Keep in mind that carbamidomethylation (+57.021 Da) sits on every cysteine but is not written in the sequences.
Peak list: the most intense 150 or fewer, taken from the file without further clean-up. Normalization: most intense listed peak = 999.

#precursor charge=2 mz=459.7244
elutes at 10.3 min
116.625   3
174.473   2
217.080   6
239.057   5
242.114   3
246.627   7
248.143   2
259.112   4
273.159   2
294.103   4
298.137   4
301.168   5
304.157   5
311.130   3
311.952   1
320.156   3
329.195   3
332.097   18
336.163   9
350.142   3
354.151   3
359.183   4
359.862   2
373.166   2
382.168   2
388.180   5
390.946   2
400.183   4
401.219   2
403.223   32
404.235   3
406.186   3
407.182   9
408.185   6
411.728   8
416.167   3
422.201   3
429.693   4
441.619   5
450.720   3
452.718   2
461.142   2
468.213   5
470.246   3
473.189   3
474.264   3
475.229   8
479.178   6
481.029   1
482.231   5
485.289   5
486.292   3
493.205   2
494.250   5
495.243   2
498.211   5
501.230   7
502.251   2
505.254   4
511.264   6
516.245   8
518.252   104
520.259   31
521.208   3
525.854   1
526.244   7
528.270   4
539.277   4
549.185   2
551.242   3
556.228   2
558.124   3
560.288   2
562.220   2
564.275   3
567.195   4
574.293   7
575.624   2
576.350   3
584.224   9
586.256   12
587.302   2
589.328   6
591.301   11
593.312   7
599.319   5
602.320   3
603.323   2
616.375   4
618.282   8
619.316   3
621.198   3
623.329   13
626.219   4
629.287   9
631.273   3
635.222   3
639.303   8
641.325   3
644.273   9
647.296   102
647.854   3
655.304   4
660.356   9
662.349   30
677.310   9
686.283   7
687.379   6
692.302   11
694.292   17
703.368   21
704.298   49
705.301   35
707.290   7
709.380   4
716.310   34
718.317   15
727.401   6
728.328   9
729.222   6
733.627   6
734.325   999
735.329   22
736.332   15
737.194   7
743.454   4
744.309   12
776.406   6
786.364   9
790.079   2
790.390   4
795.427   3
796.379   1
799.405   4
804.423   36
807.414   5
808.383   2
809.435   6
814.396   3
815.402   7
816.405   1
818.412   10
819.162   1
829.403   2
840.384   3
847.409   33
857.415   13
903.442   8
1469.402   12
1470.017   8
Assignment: AISEDVER 99%
Mods: none
Error: -12.2 ppm
Intensity explained: 62%
Cleavages seen: 6 of 7
Species: Periconia digitata
Precursor neutral mass: 917.434 Da
Termini: one end was not made by the enzyme
Fragment ions: y2 = 304.157 | y3 = 403.223 | y4 = 518.252 | y5 = 647.296 | y6 = 734.325 | y7 = 847.409 | y4-NH3 = 501.230 | y5-H2O = 629.287 | y6-H2O = 716.310 | y7-H2O = 829.403 | b5-H2O = 498.211 | prec-H2O++ = 450.720 | internal-SE = 217.080 | y6 isotope = 735.329 | y6 2nd isotope = 736.332

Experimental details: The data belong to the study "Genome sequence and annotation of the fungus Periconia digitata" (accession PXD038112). Derived from Periconia digitata. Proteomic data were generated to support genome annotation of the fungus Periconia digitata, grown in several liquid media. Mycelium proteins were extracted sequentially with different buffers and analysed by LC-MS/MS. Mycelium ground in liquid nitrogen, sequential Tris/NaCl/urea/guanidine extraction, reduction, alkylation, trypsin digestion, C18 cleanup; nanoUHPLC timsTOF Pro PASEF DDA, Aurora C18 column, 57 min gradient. Sample conditions: strain: Y3 (CNCM I-4278); material: mycelium. Digestion enzyme: trypsin. Instrument: timsTOF Pro.